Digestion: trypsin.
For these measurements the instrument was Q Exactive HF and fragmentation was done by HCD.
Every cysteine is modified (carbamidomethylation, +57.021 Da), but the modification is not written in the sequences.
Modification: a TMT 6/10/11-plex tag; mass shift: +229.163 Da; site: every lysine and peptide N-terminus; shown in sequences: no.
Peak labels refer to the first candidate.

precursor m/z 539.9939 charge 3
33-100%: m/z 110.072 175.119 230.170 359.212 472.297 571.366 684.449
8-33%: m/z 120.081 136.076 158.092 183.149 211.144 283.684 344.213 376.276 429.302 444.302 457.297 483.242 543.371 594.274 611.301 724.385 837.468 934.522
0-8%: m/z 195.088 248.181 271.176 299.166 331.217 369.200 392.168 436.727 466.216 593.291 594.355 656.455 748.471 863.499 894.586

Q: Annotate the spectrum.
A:
y(1)	175.119
y(3)	369.200
y(4)	483.242
y(5)	611.301
y(6)	724.385
y(7)	837.468
y(8)	934.522
b(1)	359.212
b(2)	472.297
b(3)	571.366
b(4)	684.449
b(6)	894.586
y(1)-NH3	158.092
y(4)-NH3	466.216
y(5)-NH3	594.274
a(1)	331.217
a(2)	444.302
a(3)	543.371
a(4)	656.455
IP-CO internal	183.149
GH internal	195.088
IP internal	211.144
imm. H	110.072
cleaved tag	230.170

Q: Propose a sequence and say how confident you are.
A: ELVIPLIQNGHR, 99%

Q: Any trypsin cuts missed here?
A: No missed cleavages.

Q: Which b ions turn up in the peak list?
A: b1, b2, b3, b4 and b6.

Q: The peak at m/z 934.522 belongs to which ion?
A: m/z 934.522 is y(8): the last 8 residues (PLIQNGHR), charge 1+.

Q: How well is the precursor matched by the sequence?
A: Theoretical m/z = 539.9928, thus error = +2.1 ppm.